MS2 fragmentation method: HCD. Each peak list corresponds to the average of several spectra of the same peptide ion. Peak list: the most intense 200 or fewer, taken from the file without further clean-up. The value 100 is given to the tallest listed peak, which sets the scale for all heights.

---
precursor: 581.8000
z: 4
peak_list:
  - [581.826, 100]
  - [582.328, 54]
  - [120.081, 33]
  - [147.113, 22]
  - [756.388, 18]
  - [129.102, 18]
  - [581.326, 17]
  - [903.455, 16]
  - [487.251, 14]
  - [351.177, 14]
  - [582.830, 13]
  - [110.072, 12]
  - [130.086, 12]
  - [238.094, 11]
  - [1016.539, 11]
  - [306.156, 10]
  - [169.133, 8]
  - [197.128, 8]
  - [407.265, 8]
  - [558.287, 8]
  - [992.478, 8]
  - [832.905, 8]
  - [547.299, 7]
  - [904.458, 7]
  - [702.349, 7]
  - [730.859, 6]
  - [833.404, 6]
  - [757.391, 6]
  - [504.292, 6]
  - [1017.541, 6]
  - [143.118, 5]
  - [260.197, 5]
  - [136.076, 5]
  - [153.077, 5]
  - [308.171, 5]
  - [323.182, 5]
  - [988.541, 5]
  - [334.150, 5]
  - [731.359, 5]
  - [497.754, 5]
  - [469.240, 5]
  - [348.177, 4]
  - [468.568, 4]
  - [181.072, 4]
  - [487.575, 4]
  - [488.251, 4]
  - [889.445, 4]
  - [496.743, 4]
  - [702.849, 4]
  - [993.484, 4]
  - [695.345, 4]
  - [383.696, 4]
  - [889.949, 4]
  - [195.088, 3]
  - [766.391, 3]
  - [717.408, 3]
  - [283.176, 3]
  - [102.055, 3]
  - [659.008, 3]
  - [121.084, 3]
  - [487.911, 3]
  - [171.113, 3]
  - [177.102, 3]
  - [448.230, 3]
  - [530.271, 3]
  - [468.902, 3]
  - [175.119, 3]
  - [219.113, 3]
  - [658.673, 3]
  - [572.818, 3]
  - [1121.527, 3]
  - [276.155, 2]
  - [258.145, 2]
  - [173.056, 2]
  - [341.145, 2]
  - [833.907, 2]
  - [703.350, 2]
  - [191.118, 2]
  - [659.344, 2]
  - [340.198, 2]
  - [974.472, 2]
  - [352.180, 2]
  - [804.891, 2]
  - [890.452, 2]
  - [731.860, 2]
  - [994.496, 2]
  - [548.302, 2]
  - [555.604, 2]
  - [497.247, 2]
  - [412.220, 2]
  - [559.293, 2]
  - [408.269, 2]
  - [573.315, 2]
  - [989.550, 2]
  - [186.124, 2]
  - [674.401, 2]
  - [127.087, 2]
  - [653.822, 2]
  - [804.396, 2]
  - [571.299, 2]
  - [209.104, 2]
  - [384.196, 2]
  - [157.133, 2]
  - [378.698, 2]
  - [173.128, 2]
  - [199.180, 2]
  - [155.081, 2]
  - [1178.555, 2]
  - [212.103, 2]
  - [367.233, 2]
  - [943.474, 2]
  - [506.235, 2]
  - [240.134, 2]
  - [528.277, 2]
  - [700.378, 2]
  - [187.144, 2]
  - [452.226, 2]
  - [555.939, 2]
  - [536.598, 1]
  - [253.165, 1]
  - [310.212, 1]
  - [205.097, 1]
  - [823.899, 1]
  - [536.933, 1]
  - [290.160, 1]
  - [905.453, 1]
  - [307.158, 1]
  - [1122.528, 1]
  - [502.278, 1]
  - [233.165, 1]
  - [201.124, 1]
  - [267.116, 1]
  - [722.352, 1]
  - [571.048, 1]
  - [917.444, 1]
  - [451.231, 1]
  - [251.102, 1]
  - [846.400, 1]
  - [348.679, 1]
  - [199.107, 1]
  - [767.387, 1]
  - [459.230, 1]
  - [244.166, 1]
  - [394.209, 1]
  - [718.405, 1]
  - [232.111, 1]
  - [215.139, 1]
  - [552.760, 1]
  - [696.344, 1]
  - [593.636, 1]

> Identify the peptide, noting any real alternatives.
[+43.0058]-HGIPVIGFGPGKEPEAHAPNEK [99%]

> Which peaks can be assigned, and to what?
147.113 [y1] | 276.155 [y2] | 487.251 [y4] | 558.287 [y5] | 695.345 [y6] | 348.177 [y6^2] | 766.391 [y7] | 383.696 [y7^2] | 992.478 [y9] | 496.743 [y9^2] | 1121.527 [y10] | 653.822 [y12^2] | 702.349 [y13^2] | 468.568 [y13^3] | 730.859 [y14^2] | 487.575 [y14^3] | 804.396 [y15^2] | 536.598 [y15^3] | 832.905 [y16^2] | 555.604 [y16^3] | 889.445 [y17^2] | 658.673 [y19^3] | 181.072 [b1] | 238.094 [b2] | 351.177 [b3] | 448.230 [b4] | 547.299 [b5] | 717.408 [b7] | 129.102 [y1-H2O] | 130.086 [y1-NH3] | 258.145 [y2-H2O] | 469.240 [y4-H2O] | 974.472 [y9-H2O] | 722.352 [y14-NH3^2] | 823.899 [y16-H2O^2] | 153.077 [a1] | 323.182 [a3] | 127.087 [GP-CO internal] | 143.118 [GI-CO internal] | 155.081 [GP internal] | 169.133 [PV-CO internal] | 171.113 [GI internal] | 177.102 [GF-CO internal] | 186.124 [GK internal] | 197.128 [PV internal] | 205.097 [GF internal] | 209.104 [AH internal] | 212.103 [PN internal] | 283.176 [PGK internal] | 306.156 [HAP internal] | 310.212 [IPV internal] | 340.198 [GPGK internal] | 341.145 [PNE internal] | 367.233 [GIPV internal] | 412.220 [PGKE internal] | 506.235 [PEAHA internal] | 102.055 [Imm-E] | 110.072 [Imm-H] | 120.081 [Imm-F] | 121.084 [Imm-F isotope] | 307.158 [HAP internal isotope] | 348.679 [y6^2 isotope] | 352.180 [b3 isotope] | 384.196 [y7^2 isotope] | 468.902 [y13^3 isotope] | 487.911 [y14^3 isotope] | 488.251 [y14^3 2nd isotope] | 497.247 [y9^2 isotope] | 536.933 [y15^3 isotope] | 548.302 [b5 isotope] | 555.939 [y16^3 isotope] | 559.293 [y5 isotope] | 659.008 [y19^3 isotope] | 659.344 [y19^3 2nd isotope] | 696.344 [y6 isotope] | 702.849 [y13^2 isotope] | 703.350 [y13^2 2nd isotope] | 718.405 [b7 isotope] | 731.359 [y14^2 isotope] | 731.860 [y14^2 2nd isotope] | 767.387 [y7 isotope] | 804.891 [y15^2 isotope] | 833.404 [y16^2 isotope] | 833.907 [y16^2 2nd isotope] | 889.949 [y17^2 isotope] | 890.452 [y17^2 2nd isotope] | 993.484 [y9 isotope] | 994.496 [y9 2nd isotope] | 1122.528 [y10 isotope]

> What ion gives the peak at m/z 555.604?
It is y16^3 at m/z 555.604: the last 16 residues (GFGPGKEPEAHAPNEK), charge 3+.